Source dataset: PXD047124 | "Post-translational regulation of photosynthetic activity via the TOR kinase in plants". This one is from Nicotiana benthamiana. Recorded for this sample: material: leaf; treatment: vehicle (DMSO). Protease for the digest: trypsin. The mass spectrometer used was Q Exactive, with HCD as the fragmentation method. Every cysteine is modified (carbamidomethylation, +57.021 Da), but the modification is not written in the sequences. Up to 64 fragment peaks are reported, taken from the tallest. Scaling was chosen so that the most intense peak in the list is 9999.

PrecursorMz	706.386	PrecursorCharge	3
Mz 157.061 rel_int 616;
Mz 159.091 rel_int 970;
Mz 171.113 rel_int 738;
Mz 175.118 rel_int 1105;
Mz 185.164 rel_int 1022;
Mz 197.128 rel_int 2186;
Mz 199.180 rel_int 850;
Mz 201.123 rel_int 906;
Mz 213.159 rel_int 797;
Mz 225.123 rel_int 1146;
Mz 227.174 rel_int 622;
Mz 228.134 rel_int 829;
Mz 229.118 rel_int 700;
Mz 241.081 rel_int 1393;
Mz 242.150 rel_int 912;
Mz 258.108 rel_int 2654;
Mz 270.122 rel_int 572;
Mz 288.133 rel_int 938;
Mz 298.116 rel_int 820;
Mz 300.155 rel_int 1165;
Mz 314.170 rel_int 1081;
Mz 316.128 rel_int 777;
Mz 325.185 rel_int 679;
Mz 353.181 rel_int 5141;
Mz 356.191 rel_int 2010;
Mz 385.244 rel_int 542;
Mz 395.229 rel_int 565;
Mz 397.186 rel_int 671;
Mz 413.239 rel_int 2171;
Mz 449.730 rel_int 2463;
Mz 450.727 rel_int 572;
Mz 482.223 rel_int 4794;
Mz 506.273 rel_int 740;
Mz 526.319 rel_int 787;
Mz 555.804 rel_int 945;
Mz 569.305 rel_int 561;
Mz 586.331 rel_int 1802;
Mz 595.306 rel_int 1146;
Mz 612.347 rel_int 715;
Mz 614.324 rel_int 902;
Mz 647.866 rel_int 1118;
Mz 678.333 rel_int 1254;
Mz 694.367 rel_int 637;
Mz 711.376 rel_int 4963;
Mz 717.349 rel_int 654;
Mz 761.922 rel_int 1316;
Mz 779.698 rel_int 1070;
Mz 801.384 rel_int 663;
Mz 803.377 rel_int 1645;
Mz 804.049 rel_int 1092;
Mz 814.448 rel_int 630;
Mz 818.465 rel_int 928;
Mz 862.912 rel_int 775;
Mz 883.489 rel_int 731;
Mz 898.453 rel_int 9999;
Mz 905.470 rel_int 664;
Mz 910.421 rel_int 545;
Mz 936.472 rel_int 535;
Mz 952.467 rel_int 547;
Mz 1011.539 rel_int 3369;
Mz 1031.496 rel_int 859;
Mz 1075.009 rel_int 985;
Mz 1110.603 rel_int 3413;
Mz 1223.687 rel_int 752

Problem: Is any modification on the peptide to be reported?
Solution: Yes, this peptide has cyclisation to pyroglutamate on the N-terminus.

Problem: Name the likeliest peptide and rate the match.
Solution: {"[Gln->pyro-Glu]-QIQELVEAIVLPMTHKER": "near certain"}

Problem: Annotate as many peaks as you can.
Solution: 175.118 -> y1, 185.164 -> internal LV-CO, 197.128 -> a2, 201.123 -> internal VE-CO, 213.159 -> internal LV, 225.123 -> b2, 229.118 -> internal VE, 242.150 -> internal IQ, 258.108 -> internal QE, 300.155 -> internal VEA, 314.170 -> internal EAI, 325.185 -> a3, 353.181 -> b3, 413.239 -> internal LVEA, 449.730 -> y7^2, 482.223 -> b4, 506.273 -> y8^2, 555.804 -> y9^2, 595.306 -> b5, 612.347 -> y10^2, 647.866 -> y11^2, 761.922 -> y13^2, 818.465 -> y14^2, 898.453 -> y7, 1011.539 -> y8, 1110.603 -> y9, 1223.687 -> y10